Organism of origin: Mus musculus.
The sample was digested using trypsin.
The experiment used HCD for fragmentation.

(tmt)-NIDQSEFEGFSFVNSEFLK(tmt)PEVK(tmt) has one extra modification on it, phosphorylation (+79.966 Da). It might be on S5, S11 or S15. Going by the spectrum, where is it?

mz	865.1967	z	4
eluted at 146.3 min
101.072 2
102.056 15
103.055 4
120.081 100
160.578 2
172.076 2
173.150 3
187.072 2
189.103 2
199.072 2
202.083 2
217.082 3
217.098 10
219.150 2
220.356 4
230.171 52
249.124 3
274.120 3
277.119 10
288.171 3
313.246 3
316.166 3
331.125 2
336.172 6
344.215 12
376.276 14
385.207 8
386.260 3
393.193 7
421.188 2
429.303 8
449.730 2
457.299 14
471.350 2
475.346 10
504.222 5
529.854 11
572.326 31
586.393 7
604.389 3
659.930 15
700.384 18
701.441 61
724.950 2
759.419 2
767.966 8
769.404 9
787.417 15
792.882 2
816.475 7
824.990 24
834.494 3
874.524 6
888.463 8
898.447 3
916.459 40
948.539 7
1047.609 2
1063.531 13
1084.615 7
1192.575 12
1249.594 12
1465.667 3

y9++ at 767.966, y10++ at 824.990 and y11++ at 874.524: consistent with S11, not with S15. Putting the modification on S11 matches b5+ at 787.417, b6+ at 916.459 and b7+ at 1063.531; putting it on S5 does not. The location is S11: (tmt)-NIDQSEFEGFS(ph)FVNSEFLK(tmt)PEVK(tmt).

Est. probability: 0.99
Peaks accounted for:
| m/z | ion |
|---|---|
| 101.072 | immonium Q |
| 102.056 | immonium E |
| 120.081 | immonium F |
| 187.072 | int EG |
| 199.072 | int SE-H2O |
| 202.083 | int NS |
| 217.082 | int SE |
| 230.171 | cleaved tag |
| 249.124 | int EF-CO |
| 277.119 | int EF |
| 331.125 | int DQS |
| 344.215 | b1+ |
| 376.276 | y1+ |
| 429.303 | a2+ |
| 457.299 | b2+ |
| 471.350 | int LK(tmt) |
| 475.346 | y2+ |
| 529.854 | y5++ |
| 572.326 | b3+ |
| 586.393 | y6++ |
| 604.389 | y3+ |
| 659.930 | y7++ |
| 700.384 | b4+ |
| 701.441 | y4+ |
| 759.419 | a5+ |
| 767.966 | y9++ |
| 769.404 | b5-H2O+ |
| 787.417 | b5+ |
| 816.475 | y10-NH3++ |
| 824.990 | y10++ |
| 874.524 | y11++ |
| 888.463 | a6+ |
| 898.447 | b6-H2O+ |
| 916.459 | b6+ |
| 1063.531 | b7+ |
| 1084.615 | y15-H3PO4++ |
| 1192.575 | b8+ |
| 1249.594 | b9+ |